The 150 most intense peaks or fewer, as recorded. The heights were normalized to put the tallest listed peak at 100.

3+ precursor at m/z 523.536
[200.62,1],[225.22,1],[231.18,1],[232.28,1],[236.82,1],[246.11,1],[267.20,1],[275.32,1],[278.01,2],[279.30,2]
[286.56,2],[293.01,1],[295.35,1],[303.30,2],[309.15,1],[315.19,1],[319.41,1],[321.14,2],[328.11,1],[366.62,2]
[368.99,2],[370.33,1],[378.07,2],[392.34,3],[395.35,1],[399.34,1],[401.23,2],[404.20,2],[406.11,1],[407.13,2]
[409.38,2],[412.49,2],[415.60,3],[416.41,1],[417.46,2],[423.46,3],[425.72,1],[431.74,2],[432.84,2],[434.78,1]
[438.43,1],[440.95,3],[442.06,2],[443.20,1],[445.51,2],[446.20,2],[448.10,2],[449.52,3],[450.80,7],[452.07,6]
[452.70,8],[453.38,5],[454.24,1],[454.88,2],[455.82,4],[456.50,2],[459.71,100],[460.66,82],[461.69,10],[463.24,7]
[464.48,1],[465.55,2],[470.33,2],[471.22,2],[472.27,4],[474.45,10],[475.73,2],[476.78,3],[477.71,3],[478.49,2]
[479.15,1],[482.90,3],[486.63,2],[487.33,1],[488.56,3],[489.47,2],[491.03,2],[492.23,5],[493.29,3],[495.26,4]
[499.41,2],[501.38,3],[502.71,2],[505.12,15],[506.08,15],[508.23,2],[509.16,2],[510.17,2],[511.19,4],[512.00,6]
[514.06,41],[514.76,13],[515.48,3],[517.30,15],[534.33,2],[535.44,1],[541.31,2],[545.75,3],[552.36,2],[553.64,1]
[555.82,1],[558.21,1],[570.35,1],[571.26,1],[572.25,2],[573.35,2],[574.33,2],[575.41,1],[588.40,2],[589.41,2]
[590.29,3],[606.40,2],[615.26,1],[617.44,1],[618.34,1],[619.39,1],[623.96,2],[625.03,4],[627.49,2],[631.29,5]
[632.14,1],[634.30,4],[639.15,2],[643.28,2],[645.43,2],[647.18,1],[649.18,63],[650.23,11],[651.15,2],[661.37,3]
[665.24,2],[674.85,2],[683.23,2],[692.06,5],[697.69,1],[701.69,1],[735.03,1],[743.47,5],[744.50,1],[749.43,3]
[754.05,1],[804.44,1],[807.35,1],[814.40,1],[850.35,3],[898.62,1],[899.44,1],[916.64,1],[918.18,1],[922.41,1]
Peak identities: 463.24 -> b4, 649.18 -> b6, 650.23 -> b6 M+1
Ranked matches:
1) C(+57.02)C(+57.02)AAADPHEC(+57.02)YAK(+15.99), high
Modifications: carbamidomethylation on C1, carbamidomethylation on C2, carbamidomethylation on C10 and oxidation on K13 | Formula: C62H93N19O23S3 | Bonds covered: 2 of 12 | Source protein: Albumin (ALB, P02768) | Species: Homo sapiens | Order taken from the database: C1-A4, A5-D6, P7-K13

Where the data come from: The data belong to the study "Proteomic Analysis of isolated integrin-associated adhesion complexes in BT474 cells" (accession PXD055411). Species of origin: Homo sapiens. The sample: strain: BT474; material: isolated integrin-associated adhesion complexes. Recorded on LTQ FT. Fragment tolerance: 0.5 m/z.